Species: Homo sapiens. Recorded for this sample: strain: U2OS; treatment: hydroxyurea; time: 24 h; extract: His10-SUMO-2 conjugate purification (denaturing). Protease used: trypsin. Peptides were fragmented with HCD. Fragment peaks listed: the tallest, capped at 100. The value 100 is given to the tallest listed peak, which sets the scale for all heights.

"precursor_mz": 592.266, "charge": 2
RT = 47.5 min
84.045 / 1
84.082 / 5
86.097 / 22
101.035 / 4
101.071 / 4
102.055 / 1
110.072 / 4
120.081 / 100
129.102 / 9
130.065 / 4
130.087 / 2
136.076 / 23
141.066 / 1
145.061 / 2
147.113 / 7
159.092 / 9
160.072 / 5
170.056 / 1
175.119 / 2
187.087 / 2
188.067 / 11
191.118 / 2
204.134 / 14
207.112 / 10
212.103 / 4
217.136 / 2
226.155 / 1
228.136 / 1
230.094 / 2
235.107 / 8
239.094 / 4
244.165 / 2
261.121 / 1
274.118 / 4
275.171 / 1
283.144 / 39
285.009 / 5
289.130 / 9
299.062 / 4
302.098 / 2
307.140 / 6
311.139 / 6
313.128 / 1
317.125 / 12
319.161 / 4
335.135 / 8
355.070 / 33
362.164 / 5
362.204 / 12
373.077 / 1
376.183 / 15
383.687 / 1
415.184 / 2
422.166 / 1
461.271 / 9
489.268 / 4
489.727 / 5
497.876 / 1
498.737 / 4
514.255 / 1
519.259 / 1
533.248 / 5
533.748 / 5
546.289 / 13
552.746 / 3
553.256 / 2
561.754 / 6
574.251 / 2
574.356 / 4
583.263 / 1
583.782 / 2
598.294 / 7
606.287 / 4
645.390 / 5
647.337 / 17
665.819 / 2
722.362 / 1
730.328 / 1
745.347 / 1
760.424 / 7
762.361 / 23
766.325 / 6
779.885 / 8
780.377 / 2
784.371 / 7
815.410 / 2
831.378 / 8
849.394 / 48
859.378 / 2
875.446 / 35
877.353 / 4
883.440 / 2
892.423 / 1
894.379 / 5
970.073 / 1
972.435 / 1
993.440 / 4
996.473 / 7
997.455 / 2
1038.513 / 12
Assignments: 147.113 y1 +K | 204.134 y2 +G | 319.161 y3 +D | 376.183 y4 +G | 489.268 y5 +L | 546.289 y6 +G | 647.337 y7 +T | 762.361 y8 +D | 849.394 y9 +S | 996.473 y10 +F | 498.737 y10^2 | 101.035 b1 +[+43.0058]-G | 188.067 b2 +S | 335.135 b3 +F | 422.166 b4 +S | 129.102 y1-H2O | 130.087 y1-NH3 | 745.347 y8-NH3 | 831.378 y9-H2O | 489.727 y10-H2O^2 | 533.248 y11-H2O^2 | 170.056 b2-H2O | 317.125 b3-H2O | 160.072 a2 | 307.140 a3 | 583.263 precursor-H2O^2 | 207.112 internal-SF-CO | 228.136 internal-GLG | 235.107 internal-SF | 84.082 K-NH3 immonium | 86.097 L/I immonium | 120.081 F immonium | 533.748 y11-H2O^2 M+1
Suggested sequence: [+43.0058]-GSFSDTGLGDGK
Chance of being right: 99%
Competing matches: none close
Modified residues: carbamylation on the N-terminus
Molecular formula: C48H74N14O21
Theoretical neutral mass: 1182.5153 Da
Explained intensity: 52%
Bond coverage: 11 of 11
From protein: Thyroid hormone receptor-associated protein 3 (THRAP3, Q9Y2W1)
Taxon: Homo sapiens
Residues the ladder does not order: none